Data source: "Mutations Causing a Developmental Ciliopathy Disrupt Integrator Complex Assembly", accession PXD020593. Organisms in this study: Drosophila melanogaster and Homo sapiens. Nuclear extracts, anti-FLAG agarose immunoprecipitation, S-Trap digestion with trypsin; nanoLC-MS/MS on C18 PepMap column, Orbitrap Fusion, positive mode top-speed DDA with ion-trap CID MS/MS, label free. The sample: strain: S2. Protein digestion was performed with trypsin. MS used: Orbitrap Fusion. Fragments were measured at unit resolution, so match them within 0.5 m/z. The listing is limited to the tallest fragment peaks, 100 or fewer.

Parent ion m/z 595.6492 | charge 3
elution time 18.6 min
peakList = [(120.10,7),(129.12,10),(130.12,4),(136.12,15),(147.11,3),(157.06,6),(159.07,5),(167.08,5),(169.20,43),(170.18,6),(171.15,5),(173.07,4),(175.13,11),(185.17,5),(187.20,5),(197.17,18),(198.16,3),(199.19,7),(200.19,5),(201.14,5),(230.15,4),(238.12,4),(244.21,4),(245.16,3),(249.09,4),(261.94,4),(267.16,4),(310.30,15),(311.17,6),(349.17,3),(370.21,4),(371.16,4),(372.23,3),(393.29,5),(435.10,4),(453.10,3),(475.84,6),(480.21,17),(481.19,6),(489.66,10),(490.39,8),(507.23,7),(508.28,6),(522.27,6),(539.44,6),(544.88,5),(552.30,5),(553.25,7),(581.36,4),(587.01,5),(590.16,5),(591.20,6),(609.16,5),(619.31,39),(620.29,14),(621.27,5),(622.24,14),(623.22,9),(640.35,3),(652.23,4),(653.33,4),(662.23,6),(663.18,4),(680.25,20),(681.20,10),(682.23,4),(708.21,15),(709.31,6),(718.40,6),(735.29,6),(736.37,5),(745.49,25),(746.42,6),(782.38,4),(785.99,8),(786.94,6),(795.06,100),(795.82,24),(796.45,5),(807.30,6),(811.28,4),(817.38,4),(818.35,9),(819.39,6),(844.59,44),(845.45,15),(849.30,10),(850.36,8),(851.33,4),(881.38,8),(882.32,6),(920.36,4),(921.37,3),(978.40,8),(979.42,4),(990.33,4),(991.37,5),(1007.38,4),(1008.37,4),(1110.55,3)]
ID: PVVTRPEAQVIDMSSR [very strong, 99%]
PTMs: none
Molecular formula: C75H129N23O25S
Monoisotopic mass: 1783.9251 Da
Precursor error: +0.4 ppm
Matched intensity: 38%
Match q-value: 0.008
Protein: Cytokine-like nuclear factor N-PAC (Ndf, Q8T079)
Residues: 287-302
Observed mass: 1783.926 Da
Annotation:
* 795.06 = y14^2+
* 844.59 = y15^2+
* 169.20 = a2
* 745.49 = y13^2+
* 197.17 = b2
* 480.21 = y4
* 708.21 = y6
* 175.13 = y1
* 489.66 = b9^2+
* 785.99 = y14-18^2+
* 978.40 = b9
* 553.25 = b5
* 481.19 = y4 isotope
* 709.31 = y6 isotope
* 807.30 = y7
* 979.42 = b9 isotope
* 349.17 = y3